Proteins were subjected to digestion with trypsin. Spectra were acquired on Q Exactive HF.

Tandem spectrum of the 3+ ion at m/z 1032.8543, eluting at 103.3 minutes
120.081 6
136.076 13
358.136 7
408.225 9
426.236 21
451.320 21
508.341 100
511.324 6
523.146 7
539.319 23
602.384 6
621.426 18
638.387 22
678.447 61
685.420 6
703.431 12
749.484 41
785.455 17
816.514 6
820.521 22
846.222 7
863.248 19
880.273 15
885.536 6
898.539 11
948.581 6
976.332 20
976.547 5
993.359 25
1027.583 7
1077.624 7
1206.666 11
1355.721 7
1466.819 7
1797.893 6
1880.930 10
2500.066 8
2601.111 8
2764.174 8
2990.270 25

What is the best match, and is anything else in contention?
NNEC[+57.0215]C[+57.0215]MAIPLSQIVFIEEQAAGIGK[+304.2071]
Confidence: confident

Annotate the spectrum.
451.320 -> y1, 508.341 -> y2, 621.426 -> y3, 678.447 -> y4, 749.484 -> y5, 820.521 -> y6, 948.581 -> y7, 1077.624 -> y8, 539.319 -> y8^2+, 1206.666 -> y9, 1466.819 -> y11, 358.136 -> b3, 880.273 -> b7, 993.359 -> b8, 863.248 -> b7-NH3, 976.332 -> b8-NH3, 426.236 -> int(PLSQ), 523.146 -> int(C[+57.0215]C[+57.0215]MA), 638.387 -> int(PLSQIV), 120.081 -> immonium F

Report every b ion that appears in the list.
b3, b7 and b8.

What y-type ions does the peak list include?
y1, y2, y3, y4, y5, y6, y7, y8, y9 and y11.